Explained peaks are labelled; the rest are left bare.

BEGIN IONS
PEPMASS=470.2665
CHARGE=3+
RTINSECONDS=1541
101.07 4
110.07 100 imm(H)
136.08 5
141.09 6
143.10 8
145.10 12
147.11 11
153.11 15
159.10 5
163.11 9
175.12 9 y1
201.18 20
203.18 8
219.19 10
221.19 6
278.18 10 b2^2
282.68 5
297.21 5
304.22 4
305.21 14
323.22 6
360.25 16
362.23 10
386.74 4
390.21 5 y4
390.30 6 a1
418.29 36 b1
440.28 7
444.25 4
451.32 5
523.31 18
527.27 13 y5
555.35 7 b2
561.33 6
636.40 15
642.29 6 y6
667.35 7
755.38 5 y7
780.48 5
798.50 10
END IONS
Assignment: [iTRAQ8plex]-IHVIDHSGAR
How sure: 0.99
PTMs: an iTRAQ 8-plex tag on the N-terminus
Elemental formula: C54[13C]7H101N20[15N]O17
Precursor mass error: -8.0 ppm
Share of listed intensity explained: 43%

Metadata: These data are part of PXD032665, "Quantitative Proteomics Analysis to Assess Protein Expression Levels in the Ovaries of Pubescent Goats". The biological source of the sample is Capra hircus. The sample: strain: Anhui white goat; material: ovary; itraq mix: prepubertal and pubertal ovaries. Proteolytic enzyme: trypsin. The experiment used Q Exactive HF as its mass spectrometer.